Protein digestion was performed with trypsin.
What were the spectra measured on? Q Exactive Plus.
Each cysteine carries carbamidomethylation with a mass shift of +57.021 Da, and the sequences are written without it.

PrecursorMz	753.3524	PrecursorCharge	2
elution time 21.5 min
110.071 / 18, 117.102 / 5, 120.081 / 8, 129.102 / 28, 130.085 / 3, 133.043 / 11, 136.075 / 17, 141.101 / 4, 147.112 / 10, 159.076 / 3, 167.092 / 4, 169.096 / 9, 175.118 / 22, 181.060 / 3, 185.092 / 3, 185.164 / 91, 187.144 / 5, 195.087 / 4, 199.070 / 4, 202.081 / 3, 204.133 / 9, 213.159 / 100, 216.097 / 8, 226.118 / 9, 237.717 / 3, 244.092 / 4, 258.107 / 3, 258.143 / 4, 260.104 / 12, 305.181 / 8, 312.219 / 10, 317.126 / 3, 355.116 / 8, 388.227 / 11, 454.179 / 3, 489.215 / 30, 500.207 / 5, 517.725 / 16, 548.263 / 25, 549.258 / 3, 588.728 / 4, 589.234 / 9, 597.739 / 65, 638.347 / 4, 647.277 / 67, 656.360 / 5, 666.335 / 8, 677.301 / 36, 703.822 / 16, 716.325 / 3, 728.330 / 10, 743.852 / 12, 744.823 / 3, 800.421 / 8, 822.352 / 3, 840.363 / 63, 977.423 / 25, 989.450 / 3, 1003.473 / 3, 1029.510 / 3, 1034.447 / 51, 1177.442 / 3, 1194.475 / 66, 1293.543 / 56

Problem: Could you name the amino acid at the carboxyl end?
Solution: Arginine, R.

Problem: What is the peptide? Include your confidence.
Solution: VIVCGHYECGGVR (secure, 99%)

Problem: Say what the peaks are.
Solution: 110.071 immonium H; 133.043 immonium C(cam); 136.075 immonium Y; 167.092 internal-GH-CO; 175.118 y1+; 185.164 a2+; 195.087 internal-GH; 213.159 b2+; 260.104 internal-VC; 317.126 internal-VCG; 355.116 internal-CGH; 388.227 y4+; 489.215 y8++; 517.725 y9++; 548.263 y5+; 597.739 y10++; 647.277 y11++; 666.335 b6+; 677.301 y6+; 703.822 y12++; 822.352 y7-H2O+; 840.363 y7+; 977.423 y8+; 1034.447 y9+; 1177.442 y10-NH3+; 1194.475 y10+; 1293.543 y11+

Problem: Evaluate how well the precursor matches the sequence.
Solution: The computed m/z is 753.3530; the error is therefore -0.8 ppm.

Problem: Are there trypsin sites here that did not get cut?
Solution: Count: 0.

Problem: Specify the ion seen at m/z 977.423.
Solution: m/z: 977.423 | Ion: y8+ | Description: the last 8 residues (HYECGGVR), charge 1+

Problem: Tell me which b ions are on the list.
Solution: b2 and b6.